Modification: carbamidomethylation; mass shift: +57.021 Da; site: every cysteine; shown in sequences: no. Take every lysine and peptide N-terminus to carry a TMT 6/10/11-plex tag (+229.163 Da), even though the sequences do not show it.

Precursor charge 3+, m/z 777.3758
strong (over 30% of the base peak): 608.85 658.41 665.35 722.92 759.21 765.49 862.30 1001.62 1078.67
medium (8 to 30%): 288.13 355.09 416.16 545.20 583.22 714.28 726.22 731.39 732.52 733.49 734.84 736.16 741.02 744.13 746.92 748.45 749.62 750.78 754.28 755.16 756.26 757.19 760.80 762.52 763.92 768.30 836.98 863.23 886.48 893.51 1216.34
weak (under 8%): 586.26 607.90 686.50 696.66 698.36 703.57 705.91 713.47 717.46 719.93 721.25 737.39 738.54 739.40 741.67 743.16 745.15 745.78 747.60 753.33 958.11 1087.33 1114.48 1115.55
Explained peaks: 288.13 (y(2) +IR) | 416.16 (y(3) +Q) | 545.20 (y(4) +E) | 658.41 (y(5) +I) | 886.48 (y(7) +ID) | 1001.62 (y(8) +D) | 1114.48 (y(9) +L) | 686.50 (y(11)++ +QE) | 734.84 (y(12)++ +P) | 862.30 (b(5)) | 1087.33 (b(7) +PQ) | 1216.34 (b(8) +E) | 608.85 (b(8)++) | 665.35 (b(9)++ +L) | 722.92 (b(10)++ +D) | 836.98 (b(12)++ +ID) | 893.51 (b(13)++ +I) | 958.11 (b(14)++ +E) | 1078.67 (b(16)++ +QI) | 863.23 (b(5) isotope)
Sequence: ENNCDPQELDIDIEQIR
How sure: 99%
Modified residues: only the fixed ones
Calculated mass: 2329.1059 Da
Precursor mass error: -0.1 ppm
Bond coverage: 11 of 16
Measured neutral mass: 2329.106 Da

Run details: This sample is of Saccharomyces cerevisiae origin. Sample details: run type: fraction series; method: TMT 2-plex, multinotch SPS-MS3, Orbitrap Fusion. Expect fragment mass errors of up to 0.5 m/z.